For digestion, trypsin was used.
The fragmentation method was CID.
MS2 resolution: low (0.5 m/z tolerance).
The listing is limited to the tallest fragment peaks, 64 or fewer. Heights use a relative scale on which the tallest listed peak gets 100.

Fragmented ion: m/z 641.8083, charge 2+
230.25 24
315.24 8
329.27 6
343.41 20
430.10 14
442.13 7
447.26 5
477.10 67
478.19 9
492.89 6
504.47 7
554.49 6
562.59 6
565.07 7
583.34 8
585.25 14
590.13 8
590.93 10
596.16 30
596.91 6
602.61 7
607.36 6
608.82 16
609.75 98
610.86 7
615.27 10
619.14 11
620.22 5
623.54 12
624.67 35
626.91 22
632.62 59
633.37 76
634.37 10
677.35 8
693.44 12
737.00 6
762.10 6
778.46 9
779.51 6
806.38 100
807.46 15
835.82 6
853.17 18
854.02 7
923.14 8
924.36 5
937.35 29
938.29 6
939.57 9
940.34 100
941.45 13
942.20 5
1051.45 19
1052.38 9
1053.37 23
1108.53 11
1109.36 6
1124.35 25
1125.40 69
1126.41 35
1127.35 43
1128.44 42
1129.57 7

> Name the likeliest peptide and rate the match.
(tmt)-LSC(cam)SEMNGR
Conf.: confident, 99%
Lower-ranked matches: nothing close

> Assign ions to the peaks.
477.10 (y4), 693.44 (y6), 853.17 (y7), 940.34 (y8), 343.41 (b1), 430.10 (b2), 590.13 (b3), 677.35 (b4), 806.38 (b5), 937.35 (b6), 1051.45 (b7), 1108.53 (b8), 315.24 (a1), 632.62 (precursor-H2O++), 478.19 (y4 M+1), 807.46 (b5 M+1), 854.02 (y7 M+1), 938.29 (b6 M+1), 941.45 (y8 M+1), 1052.38 (b7 M+1), 1109.36 (b8 M+1)

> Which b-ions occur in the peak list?
b1, b2, b3, b4, b5, b6, b7 and b8.